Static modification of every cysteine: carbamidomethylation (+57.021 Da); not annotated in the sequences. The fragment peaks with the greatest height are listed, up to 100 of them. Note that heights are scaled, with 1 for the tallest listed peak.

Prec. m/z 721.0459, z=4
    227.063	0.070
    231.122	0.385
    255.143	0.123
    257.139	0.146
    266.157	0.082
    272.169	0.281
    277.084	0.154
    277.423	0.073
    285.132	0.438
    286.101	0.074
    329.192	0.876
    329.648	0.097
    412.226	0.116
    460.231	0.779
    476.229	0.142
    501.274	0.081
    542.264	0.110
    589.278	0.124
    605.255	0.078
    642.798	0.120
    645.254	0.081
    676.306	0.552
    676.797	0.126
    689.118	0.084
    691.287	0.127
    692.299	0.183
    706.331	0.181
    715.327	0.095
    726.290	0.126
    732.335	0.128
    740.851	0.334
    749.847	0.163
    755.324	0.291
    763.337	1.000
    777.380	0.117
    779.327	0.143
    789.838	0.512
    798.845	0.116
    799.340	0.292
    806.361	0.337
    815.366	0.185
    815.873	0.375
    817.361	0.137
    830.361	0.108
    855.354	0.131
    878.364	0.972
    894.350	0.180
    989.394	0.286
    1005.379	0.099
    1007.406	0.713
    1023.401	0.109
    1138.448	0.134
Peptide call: KHFES(ph)TGRASAEGASMM(ox)EDSSEMGPR
Confidence: long shot, 35%
Not ruled out: KHFES(ph)TGRASAEGASM(ox)MEDSSEMGPR - long shot, 25%; KHFESTGRAS(ph)AEGASMM(ox)EDSSEMGPR - long shot, 25%; KHFEST(ph)GRASAEGASMM(ox)EDSSEMGPR - long shot, 10%
The peaks do not settle the modification site.
Measured neutral mass: 2880.154 Da
Ion assignments, assuming the first: y2-NH3 (255.143), int HF-CO (257.139), b2 (266.157), y2 (272.169), int M(ox)E (277.084), int HF (285.132), y3 (329.192), y6-H2O++ (329.648), y4 (460.231), b4 (542.264), y5 (589.278), y6 (676.306), b12++ (691.287), b14-H3PO4++ (706.331), b15-H3PO4++ (749.847), b14++ (755.324), y7 (763.337), b15-H2O++ (789.838), b15++ (798.845), b16-H3PO4++ (815.366), b16-H2O++ (855.354), y8 (878.364), y17++ (894.350), y9-H2O (989.394), y9 (1007.406), b8 (1023.401), b21-NH3++ (1138.448)

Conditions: Material from Xenopus tropicalis was analysed. Recorded for this sample: material: whole embryo lysate, soluble fraction; genotype: wild type; treatment: uninjected control; time: stage 12. Instrument: LTQ Orbitrap Elite.